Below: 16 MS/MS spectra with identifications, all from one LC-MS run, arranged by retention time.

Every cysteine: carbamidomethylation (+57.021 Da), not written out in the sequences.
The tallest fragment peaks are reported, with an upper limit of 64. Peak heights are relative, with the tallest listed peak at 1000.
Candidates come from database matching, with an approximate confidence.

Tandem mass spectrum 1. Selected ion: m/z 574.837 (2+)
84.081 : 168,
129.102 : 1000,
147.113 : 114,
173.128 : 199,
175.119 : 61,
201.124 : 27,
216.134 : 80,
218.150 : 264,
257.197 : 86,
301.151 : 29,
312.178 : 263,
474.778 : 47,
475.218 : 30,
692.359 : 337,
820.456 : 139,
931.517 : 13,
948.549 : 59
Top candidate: SLKKPVYDAK
How sure: 99%
Elemental formula: C53H89N13O15 | Protein match: Uncharacterized protein (PP_0749, Q88PU9) | Location: 98-107
Ions assigned: 147.113 -> y(1) | 218.150 -> y(2) | 692.359 -> y(6) | 820.456 -> y(7) | 948.549 -> y(8) | 474.778 -> y(8)(2+) | 201.124 -> b(2) | 931.517 -> b(8) | 129.102 -> y(1)-H2O | 173.128 -> a(2) | 257.197 -> int. KK | 475.218 -> int. PVYD | 84.081 -> imm. K-NH3

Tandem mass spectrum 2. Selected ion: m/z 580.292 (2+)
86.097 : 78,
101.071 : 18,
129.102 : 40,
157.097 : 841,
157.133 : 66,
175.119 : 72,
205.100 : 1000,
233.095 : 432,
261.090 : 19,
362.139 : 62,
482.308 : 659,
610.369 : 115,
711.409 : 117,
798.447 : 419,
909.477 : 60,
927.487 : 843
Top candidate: TMESTQPPIR
How sure: 99%
Elemental formula: C48H82N14O17S | Protein match: Phenylalanine--tRNA ligase alpha subunit (pheS, Q88K23) | Location: 177-186
Ions assigned: 175.119 -> y(1) | 482.308 -> y(4) | 610.369 -> y(5) | 711.409 -> y(6) | 798.447 -> y(7) | 927.487 -> y(8) | 233.095 -> b(2) | 362.139 -> b(3) | 909.477 -> y(8)-H2O | 205.100 -> a(2) | 261.090 -> int. ME | 86.097 -> imm. L/I | 101.071 -> imm. Q

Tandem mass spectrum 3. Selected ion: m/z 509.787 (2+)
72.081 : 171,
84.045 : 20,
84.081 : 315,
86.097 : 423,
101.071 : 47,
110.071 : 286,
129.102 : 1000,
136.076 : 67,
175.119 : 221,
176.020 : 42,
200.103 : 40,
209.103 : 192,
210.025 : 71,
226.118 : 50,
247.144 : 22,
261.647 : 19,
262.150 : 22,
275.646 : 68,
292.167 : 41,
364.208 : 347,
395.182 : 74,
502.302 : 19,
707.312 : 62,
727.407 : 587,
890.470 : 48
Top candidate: KYPQVLDR
How sure: 98%
Elemental formula: C46H75N13O13 | Protein match: Adenosylhomocysteinase (ahcY, A5WA09) | Location: 150-157
Ions assigned: 175.119 -> y(1) | 502.302 -> y(4) | 727.407 -> y(6) | 364.208 -> y(6)(2+) | 890.470 -> y(7) | 292.167 -> b(2) | 226.118 -> int. PQ | 72.081 -> imm. V | 84.045 -> imm. Q-NH3 | 84.081 -> imm. K-NH3 | 86.097 -> imm. L/I | 101.071 -> imm. Q | 136.076 -> imm. Y

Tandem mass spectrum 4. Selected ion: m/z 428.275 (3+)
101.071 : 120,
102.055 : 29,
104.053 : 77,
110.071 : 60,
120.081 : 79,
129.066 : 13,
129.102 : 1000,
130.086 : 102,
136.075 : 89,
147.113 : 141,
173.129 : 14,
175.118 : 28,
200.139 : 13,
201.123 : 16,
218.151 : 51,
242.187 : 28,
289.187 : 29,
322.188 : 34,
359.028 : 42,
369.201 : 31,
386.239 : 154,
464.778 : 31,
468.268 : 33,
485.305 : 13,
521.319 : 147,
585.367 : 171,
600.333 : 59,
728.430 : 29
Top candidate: IKLSIKDVPAAK
How sure: 99%
Elemental formula: C59H107N15O16 | Protein match: Polyribonucleotide nucleotidyltransferase (pnp, Q88DW0) | Location: 686-697
Ions assigned: 147.113 -> y(1) | 218.151 -> y(2) | 289.187 -> y(3) | 386.239 -> y(4) | 485.305 -> y(5) | 600.333 -> y(6) | 728.430 -> y(7) | 464.778 -> y(9)(2+) | 521.319 -> y(10)(2+) | 585.367 -> y(11)(2+) | 242.187 -> b(2) | 129.102 -> y(1)-H2O | 130.086 -> y(1)-NH3 | 200.139 -> y(2)-H2O | 201.123 -> y(2)-NH3

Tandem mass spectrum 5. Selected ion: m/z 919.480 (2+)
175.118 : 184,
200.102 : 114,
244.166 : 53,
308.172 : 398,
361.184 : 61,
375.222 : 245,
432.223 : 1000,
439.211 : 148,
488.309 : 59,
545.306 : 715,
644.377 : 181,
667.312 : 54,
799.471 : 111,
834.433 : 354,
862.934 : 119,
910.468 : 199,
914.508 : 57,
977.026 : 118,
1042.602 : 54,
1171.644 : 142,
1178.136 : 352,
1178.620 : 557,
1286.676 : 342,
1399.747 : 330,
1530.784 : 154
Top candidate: IGHMLDEKDQQALALR
How sure: 99%
Elemental formula: C78H132N24O25S | Protein match: SH3b domain-containing protein (PP_1245, Q88NG4) | Location: 80-95
Ions assigned: 175.118 -> y(1) | 799.471 -> y(7) | 914.508 -> y(8) | 1042.602 -> y(9) | 1171.644 -> y(10) | 1286.676 -> y(11) | 1399.747 -> y(12) | 1530.784 -> y(13) | 834.433 -> y(14)(2+) | 862.934 -> y(15)(2+) | 308.172 -> b(3) | 439.211 -> b(4) | 667.312 -> b(6) | 910.468 -> precursor-H2O(2+) | 200.102 -> int. QA

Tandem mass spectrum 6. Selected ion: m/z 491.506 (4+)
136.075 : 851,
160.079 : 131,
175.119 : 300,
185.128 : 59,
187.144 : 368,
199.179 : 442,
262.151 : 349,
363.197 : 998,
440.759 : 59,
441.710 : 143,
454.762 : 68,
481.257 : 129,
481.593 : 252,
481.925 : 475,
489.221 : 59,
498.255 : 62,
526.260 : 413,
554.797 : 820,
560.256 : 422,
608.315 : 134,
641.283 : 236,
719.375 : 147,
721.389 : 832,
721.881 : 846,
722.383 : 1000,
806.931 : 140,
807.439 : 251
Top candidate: LISRPGFHAELTDYTSR
How sure: 90%
Elemental formula: C87H135N25O27 | Protein match: Glutamate-1-semialdehyde 2,1-aminomutase (hemL, Q88DP0) | Location: 314-330
Ions assigned: 175.119 -> y(1) | 262.151 -> y(2) | 363.197 -> y(3) | 526.260 -> y(4) | 641.283 -> y(5) | 454.762 -> b(8)(2+) | 554.797 -> b(10)(2+) | 719.375 -> b(13)(2+) | 199.179 -> a(2) | 136.075 -> imm. Y

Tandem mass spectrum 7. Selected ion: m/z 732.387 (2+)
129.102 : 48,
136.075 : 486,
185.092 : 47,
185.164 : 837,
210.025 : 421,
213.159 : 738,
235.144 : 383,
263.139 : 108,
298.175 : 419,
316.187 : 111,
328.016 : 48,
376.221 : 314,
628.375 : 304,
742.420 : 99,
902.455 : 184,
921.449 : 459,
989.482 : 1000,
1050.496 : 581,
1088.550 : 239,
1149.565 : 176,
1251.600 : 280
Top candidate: LVYVSCNPATLAR
How sure: 99%
Elemental formula: C64H106N18O19S | Protein match: 23S rRNA (uracil(1939)-C(5))-methyltransferase RlmD (rlmD, Q88MB9) | Location: 404-416
Ions assigned: 628.375 -> y(6) | 742.420 -> y(7) | 902.455 -> y(8) | 989.482 -> y(9) | 1088.550 -> y(10) | 1251.600 -> y(11) | 213.159 -> b(2) | 376.221 -> b(3) | 185.164 -> a(2) | 235.144 -> int. VY-CO | 263.139 -> int. VY | 136.075 -> imm. Y

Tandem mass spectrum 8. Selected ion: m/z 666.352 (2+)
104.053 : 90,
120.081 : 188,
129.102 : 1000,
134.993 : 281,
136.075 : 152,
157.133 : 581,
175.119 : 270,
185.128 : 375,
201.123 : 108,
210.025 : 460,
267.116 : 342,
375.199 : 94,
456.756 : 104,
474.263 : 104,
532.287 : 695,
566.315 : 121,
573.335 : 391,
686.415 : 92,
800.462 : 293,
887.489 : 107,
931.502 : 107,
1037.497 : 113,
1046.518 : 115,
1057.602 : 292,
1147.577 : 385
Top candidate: ALTDMNIVVAER
How sure: 99%
Elemental formula: C56H98N16O19S | Protein match: GTP cyclohydrolase-2 (ribA, Q88QH1) | Location: 157-168
Ions assigned: 175.119 -> y(1) | 375.199 -> y(3) | 474.263 -> y(4) | 573.335 -> y(5) | 686.415 -> y(6) | 800.462 -> y(7) | 931.502 -> y(8) | 1147.577 -> y(10) | 185.128 -> b(2) | 157.133 -> a(2) | 104.053 -> imm. M

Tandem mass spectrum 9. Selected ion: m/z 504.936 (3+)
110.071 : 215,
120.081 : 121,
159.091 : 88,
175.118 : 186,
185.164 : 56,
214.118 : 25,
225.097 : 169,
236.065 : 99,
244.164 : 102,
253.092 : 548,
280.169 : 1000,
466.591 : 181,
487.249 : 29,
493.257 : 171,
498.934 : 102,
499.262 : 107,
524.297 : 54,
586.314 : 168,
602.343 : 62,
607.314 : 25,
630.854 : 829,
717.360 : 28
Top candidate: DHGGVIFLDIRDR
How sure: 90%
Elemental formula: C66H105N21O20 | Protein match: Aspartate--tRNA(Asp/Asn) ligase (aspS, Q88NJ4) | Location: 30-42
Ions assigned: 175.118 -> y(1) | 280.169 -> y(4)(2+) | 524.297 -> y(8)(2+) | 602.343 -> y(10)(2+) | 630.854 -> y(11)(2+) | 466.591 -> y(12)(3+) | 253.092 -> b(2) | 225.097 -> a(2) | 498.934 -> precursor-H2O(3+) | 499.262 -> precursor-NH3(3+) | 214.118 -> int. GGV | 110.071 -> imm. H | 120.081 -> imm. F

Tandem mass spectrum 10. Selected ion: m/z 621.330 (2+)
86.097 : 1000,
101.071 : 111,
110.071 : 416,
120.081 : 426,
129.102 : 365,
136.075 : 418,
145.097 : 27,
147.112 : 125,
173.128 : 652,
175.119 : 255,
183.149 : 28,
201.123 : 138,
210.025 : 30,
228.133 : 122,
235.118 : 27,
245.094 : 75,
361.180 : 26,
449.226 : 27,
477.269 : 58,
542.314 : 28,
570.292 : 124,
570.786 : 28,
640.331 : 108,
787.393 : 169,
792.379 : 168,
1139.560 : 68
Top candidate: QVVQFYTQTK
How sure: 99%
Elemental formula: C57H88N14O17 | Protein match: methylmalonate-semialdehyde dehydrogenase (CoA acylating) (mmsA-II, Q88E01) | Location: 476-485
Ions assigned: 147.112 -> y(1) | 477.269 -> y(4) | 640.331 -> y(5) | 787.393 -> y(6) | 228.133 -> b(2) | 129.102 -> y(1)-H2O | 449.226 -> y(7)-H2O(2+) | 101.071 -> a(1) | 120.081 -> imm. F | 136.075 -> imm. Y

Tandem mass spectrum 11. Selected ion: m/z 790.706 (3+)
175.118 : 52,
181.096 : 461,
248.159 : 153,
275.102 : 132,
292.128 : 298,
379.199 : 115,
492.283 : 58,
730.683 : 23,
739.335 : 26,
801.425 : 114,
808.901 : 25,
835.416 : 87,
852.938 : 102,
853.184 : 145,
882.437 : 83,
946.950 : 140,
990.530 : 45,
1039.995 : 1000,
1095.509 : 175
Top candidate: YQGEEFSGRFDANTYLLMTK
How sure: 90%
Elemental formula: C106H156N26O34S | Protein match: Homoserine O-succinyltransferase (metXS, Q88CT3) | Location: 270-289
Ions assigned: 248.159 -> y(2) | 379.199 -> y(3) | 492.283 -> y(4) | 808.901 -> y(14)(2+) | 882.437 -> y(15)(2+) | 946.950 -> y(16)(2+) | 1039.995 -> y(18)(2+) | 292.128 -> b(2) | 181.096 -> y(3)-H2O(2+) | 1095.509 -> y(19)-NH3(2+) | 275.102 -> b(2)-NH3

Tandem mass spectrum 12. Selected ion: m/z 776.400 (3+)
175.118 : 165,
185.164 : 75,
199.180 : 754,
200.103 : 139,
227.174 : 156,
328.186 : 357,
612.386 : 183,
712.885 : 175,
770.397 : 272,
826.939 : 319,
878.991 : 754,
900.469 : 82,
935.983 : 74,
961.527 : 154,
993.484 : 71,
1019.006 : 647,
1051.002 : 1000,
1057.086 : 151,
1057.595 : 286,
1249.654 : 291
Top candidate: LLDDAM[Oxidation]LDDILRPENMIAPR
How sure: 90%
Elemental formula: C99H167N27O33S2 | Protein match: Aspartate ammonia-lyase (aspA, Q88C45) | Location: 453-472
Ions assigned: 175.118 -> y(1) | 712.885 -> y(12)(2+) | 770.397 -> y(13)(2+) | 826.939 -> y(14)(2+) | 935.983 -> y(16)(2+) | 993.484 -> y(17)(2+) | 1051.002 -> y(18)(2+) | 227.174 -> b(2) | 1019.006 -> y(18)-CH4SO(2+) | 199.180 -> a(2)

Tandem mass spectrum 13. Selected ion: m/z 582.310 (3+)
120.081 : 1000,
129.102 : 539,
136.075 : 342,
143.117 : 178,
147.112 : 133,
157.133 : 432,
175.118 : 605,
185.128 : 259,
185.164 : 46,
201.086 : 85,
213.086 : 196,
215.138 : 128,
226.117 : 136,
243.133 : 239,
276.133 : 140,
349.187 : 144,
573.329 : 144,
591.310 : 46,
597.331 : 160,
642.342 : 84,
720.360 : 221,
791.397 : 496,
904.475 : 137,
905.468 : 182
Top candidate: LEQSLAAQLAELEAMK
How sure: 99%
Elemental formula: C75H129N19O26S | Protein match: Transcriptional regulator MvaT, P16 subunit (PP_3693, Q88GM8) | Location: 10-25
Ions assigned: 147.112 -> y(1) | 349.187 -> y(3) | 591.310 -> y(5) | 720.360 -> y(6) | 791.397 -> y(7) | 904.475 -> y(8) | 243.133 -> b(2) | 642.342 -> b(6) | 129.102 -> y(1)-H2O | 215.138 -> a(2)

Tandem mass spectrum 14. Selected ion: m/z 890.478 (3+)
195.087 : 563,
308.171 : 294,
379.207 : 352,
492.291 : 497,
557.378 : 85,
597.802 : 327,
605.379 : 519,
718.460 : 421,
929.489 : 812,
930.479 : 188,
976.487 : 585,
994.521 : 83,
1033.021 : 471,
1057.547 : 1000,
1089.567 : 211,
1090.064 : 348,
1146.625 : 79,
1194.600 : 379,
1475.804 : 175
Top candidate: HGLALLLGSTANDVLHGAPCDVLAVR
How sure: 90%
Elemental formula: C116H193N35O35S | Protein match: Universal stress protein (PP_2132, Q88L05) | Location: 116-141
Ions assigned: 557.378 -> y(5) | 929.489 -> y(8) | 1057.547 -> y(10) | 1194.600 -> y(11) | 597.802 -> y(11)(2+) | 976.487 -> y(19)(2+) | 1033.021 -> y(20)(2+) | 1089.567 -> y(21)(2+) | 195.087 -> b(2) | 308.171 -> b(3) | 379.207 -> b(4) | 492.291 -> b(5) | 605.379 -> b(6) | 718.460 -> b(7) | 1475.804 -> b(15) | 1090.064 -> y(21)(2+)+i

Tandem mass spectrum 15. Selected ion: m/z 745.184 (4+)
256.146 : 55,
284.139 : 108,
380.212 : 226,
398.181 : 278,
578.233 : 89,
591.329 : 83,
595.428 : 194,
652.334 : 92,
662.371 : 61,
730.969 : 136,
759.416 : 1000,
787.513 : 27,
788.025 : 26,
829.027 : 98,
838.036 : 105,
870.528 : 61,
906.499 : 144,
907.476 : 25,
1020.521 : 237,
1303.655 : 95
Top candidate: RLIVIKQPIGVTAAITPWNFPAAMITR
How sure: 90%
Elemental formula: C139H229N37O33S | Protein match: Glutarate-semialdehyde dehydrogenase (davD, Q88RC0) | Location: 139-165
Ions assigned: 591.329 -> y(5) | 662.371 -> y(6) | 759.416 -> y(7) | 380.212 -> y(7)(2+) | 906.499 -> y(8) | 1020.521 -> y(9) | 1303.655 -> y(11) | 652.334 -> y(11)(2+) | 595.428 -> b(5) | 730.969 -> b(14)(2+) | 787.513 -> b(15)(2+) | 838.036 -> b(16)(2+) | 829.027 -> b(16)-H2O(2+) | 256.146 -> int. PW-CO | 284.139 -> int. PW | 398.181 -> int. PWN

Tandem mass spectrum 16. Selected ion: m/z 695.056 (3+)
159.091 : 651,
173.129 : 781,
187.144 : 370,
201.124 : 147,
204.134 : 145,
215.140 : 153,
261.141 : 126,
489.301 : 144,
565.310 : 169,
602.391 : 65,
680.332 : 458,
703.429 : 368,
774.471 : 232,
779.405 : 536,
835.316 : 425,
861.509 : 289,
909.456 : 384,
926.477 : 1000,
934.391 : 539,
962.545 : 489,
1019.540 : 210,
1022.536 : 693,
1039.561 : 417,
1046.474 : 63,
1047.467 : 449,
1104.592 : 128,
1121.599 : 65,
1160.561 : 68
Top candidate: SLWSVAHGALVTSATLTALGK
How sure: 99%
Elemental formula: C94H155N25O28 | Protein match: ATP-dependent DNA helicase DinG (dinG, Q88NS9) | Location: 471-491
Ions assigned: 204.134 -> y(2) | 489.301 -> y(5) | 602.391 -> y(6) | 703.429 -> y(7) | 774.471 -> y(8) | 861.509 -> y(9) | 962.545 -> y(10) | 201.124 -> b(2) | 909.456 -> b(9) | 1022.536 -> b(10) | 1121.599 -> b(11) | 173.129 -> a(2) | 187.144 -> int. TL-CO | 215.140 -> int. TL | 159.091 -> imm. W

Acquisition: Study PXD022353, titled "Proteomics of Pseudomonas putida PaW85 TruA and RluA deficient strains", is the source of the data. Organism: Pseudomonas putida KT2440. Conditions of this sample: strain: PaW85 (KT2440 isogenic); material: whole cells; genotype: rluA deletion; medium: M9 glucose + casamino acids; time: mid-log phase. Digestion enzyme: trypsin. MS/MS acquired on LTQ Orbitrap XL.